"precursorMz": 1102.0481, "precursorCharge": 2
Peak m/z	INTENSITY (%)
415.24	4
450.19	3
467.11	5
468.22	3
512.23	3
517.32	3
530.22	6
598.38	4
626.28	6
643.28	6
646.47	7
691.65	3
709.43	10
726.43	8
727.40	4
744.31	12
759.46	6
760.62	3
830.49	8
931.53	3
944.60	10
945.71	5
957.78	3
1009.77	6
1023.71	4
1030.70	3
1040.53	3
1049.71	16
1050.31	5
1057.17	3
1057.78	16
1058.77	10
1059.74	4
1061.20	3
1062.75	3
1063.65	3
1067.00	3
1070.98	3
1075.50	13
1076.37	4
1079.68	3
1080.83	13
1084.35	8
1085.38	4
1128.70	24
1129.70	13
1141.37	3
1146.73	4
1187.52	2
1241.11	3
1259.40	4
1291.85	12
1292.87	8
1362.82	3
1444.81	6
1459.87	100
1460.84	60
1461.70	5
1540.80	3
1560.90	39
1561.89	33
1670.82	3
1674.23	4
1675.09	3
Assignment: [+57.0215]-GANDDITPAYALNALEQIEK
Assignment confidence: low
Explained peaks:
415.24,b4
512.23,b5-H2O
517.32,y4
530.22,b5
626.28,b6-NH3
643.28,b6
726.43,b7-H2O
744.31,b7
759.46,y6
760.62,y6 M+1
830.49,y7
944.60,y8
945.71,y8 M+1
1009.77,y18(2+)
1057.78,y9
1058.77,y9 M+1
1075.50,b10
1076.37,b10 M+1
1128.70,y10
1129.70,y10 M+1
1291.85,y11
1292.87,y11 M+1
1362.82,y12
1444.81,b14
1459.87,y13
1460.84,y13 M+1
1540.80,b15-NH3
1560.90,y14
1561.89,y14 M+1

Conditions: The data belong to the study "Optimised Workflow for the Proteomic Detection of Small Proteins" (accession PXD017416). Species sampled: Bacillus subtilis subsp. subtilis str. 168. Sample conditions: strain: 168 trp+; material: cells; extract: Lys-C digest; method: LTQ Orbitrap Elite, CID. How were the ions fragmented? By CID. Expect fragment mass errors of up to 0.5 m/z.